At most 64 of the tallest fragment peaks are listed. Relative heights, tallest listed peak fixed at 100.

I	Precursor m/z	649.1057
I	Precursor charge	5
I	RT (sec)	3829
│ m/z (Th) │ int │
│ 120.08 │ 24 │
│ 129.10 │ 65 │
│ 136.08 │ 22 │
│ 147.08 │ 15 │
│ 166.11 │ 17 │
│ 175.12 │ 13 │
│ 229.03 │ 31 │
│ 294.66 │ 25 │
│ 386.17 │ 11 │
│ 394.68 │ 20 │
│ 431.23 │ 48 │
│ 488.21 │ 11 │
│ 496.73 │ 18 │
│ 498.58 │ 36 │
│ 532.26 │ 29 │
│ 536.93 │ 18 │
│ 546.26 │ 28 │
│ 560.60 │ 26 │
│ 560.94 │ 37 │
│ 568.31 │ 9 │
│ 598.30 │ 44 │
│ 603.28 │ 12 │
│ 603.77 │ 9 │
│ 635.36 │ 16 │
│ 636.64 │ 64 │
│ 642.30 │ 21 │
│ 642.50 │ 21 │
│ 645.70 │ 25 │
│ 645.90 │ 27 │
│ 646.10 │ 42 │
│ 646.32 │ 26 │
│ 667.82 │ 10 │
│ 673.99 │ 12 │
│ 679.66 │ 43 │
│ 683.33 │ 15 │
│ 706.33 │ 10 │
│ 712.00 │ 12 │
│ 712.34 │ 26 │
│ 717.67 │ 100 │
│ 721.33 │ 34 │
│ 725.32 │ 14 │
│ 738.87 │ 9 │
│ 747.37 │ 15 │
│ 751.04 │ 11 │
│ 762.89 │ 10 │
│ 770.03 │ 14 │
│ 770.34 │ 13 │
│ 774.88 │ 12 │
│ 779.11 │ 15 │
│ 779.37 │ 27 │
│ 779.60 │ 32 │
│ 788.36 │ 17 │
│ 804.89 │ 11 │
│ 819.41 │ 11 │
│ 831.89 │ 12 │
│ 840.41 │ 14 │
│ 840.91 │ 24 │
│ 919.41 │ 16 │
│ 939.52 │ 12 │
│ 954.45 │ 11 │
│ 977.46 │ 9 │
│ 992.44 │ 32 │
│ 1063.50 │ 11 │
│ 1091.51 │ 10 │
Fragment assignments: 175.12 y1; 166.11 y2++; 294.66 y5++; 431.23 y11+++; 747.37 y13++; 498.58 y13+++; 804.89 y14++; 536.93 y14+++; 840.41 y15++; 560.60 y15+++; 598.30 y16+++; 954.45 y17++; 636.64 y17+++; 679.66 y18+++; 717.67 y19+++; 788.36 b7; 394.68 b7++; 992.44 b9; 496.73 b9++; 1091.51 b10; 546.26 b10++; 603.28 b11++; 725.32 b13++; 738.87 y13-NH3++; 831.89 y15-NH3++; 770.34 b7-H2O; 386.17 b7-NH3++; 488.21 b9-NH3++; 645.70 precursor-NH3^5; 120.08 immonium F; 136.08 immonium Y; 560.94 y15+++ iso1; 645.90 precursor-NH3^5 iso1; 646.10 precursor-NH3^5 iso2; 840.91 y15++ iso1
Likeliest peptide: KGDRSEDFGVNEDLADSDARALYEAGERR [high, 90%]
Monoisotopic mass: 3240.5032 Da; Error: -3.4 ppm; Bond coverage: 13 of 28; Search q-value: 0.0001; Source protein: Annexin A1 (ANXA1, P04083); Observed mass: 3240.492 Da

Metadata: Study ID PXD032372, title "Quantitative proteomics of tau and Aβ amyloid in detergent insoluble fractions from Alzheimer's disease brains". Species sampled: Homo sapiens. enzyme=Lys-N. The instrument in this experiment was Orbitrap Eclipse; ions were fragmented by HCD.